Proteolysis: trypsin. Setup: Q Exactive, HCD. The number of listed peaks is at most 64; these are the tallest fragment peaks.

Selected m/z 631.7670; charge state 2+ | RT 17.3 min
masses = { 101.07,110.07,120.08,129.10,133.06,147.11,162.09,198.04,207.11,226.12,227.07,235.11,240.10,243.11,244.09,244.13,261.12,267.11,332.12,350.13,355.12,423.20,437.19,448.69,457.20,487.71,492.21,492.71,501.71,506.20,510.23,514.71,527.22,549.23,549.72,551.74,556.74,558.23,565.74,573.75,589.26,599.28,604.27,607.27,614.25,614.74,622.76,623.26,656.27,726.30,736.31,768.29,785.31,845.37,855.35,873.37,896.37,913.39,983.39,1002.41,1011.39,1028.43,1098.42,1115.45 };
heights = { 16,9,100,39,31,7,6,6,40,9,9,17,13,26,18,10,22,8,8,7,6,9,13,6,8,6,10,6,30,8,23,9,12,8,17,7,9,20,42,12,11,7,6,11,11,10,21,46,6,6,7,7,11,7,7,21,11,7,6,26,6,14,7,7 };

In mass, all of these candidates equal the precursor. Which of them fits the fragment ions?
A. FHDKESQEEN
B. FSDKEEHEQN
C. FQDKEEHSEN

Chosen: B (FSDKEEHEQN).

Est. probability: 0.99
Marked peaks: imm Q = 101.07, imm H = 110.07, imm F = 120.08, y1 = 133.06, a2 = 207.11, b2 = 235.11, y2-H2O = 243.11, y2-NH3 = 244.09, DK internal = 244.13, y2 = 261.12, EH internal = 267.11, b3-H2O = 332.12, b3 = 350.13, b7++ = 437.19, y7-NH3++ = 448.69, y7++ = 457.20, b8-H2O++ = 492.71, b8++ = 501.71, y8-NH3++ = 506.20, y8++ = 514.71, y4 = 527.22, y9-H2O++ = 549.23, y9-NH3++ = 549.72, b9-H2O++ = 556.74, y9++ = 558.23, b9++ = 565.74, b5-H2O = 589.26, b5 = 607.27, p-H2O++ = 622.76, p-NH3++ = 623.26, y5 = 656.27, b6 = 736.31, y6 = 785.31, b7 = 873.37, y7-NH3 = 896.37, y7 = 913.39, b8 = 1002.41, y8-NH3 = 1011.39, y8 = 1028.43, y9-NH3 = 1098.42, y9 = 1115.45